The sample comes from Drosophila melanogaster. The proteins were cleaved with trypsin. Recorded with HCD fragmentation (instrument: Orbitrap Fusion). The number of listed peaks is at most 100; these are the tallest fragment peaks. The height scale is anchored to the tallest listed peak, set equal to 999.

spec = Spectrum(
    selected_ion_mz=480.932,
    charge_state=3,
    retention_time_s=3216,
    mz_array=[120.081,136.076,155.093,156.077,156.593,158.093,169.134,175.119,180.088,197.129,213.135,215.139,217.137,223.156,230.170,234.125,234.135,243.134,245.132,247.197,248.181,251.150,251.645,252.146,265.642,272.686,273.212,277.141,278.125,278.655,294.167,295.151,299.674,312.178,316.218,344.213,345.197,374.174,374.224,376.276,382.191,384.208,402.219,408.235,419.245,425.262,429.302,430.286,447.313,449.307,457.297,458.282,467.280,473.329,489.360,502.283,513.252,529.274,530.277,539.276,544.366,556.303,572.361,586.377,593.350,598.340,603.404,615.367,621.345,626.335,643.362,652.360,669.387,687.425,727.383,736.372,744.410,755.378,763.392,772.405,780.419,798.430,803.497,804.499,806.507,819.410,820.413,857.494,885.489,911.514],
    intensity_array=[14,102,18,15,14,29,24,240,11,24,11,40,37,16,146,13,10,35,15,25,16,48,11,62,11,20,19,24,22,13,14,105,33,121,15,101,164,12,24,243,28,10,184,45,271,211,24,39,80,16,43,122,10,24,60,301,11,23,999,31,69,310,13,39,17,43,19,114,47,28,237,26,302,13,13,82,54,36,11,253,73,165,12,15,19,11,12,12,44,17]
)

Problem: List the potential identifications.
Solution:
- (+229.16)-DGQIELMLHR [confident]

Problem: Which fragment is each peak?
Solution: y2^2 = 156.59, y1-17 = 158.09, y1 = 175.12, y3^2 = 213.14, int(IE-28) = 215.14, int(LM-28) = 217.14, int(LH-28) = 223.16, whole tag = 230.17, int(IE) = 243.13, int(LM) = 245.13, int(LH) = 251.15, y4^2 = 278.66, y2-18 = 294.17, y2-17 = 295.15, y2 = 312.18, b1 = 345.20, int(ELM) = 374.17, a2 = 374.22, int(MLH) = 382.19, b2-18 = 384.21, b2 = 402.22, y3-17 = 408.24, y3 = 425.26, a3 = 502.28, b3-17 = 513.25, b3 = 530.28, y4-17 = 539.28, y4 = 556.30, a4 = 615.37, b4-17 = 626.34, b4 = 643.36, y5-17 = 652.36, y5 = 669.39, a5 = 744.41, b5-17 = 755.38, b5 = 772.41, y6-18 = 780.42, y6 = 798.43, a6 = 857.49, b6 = 885.49, y7 = 911.51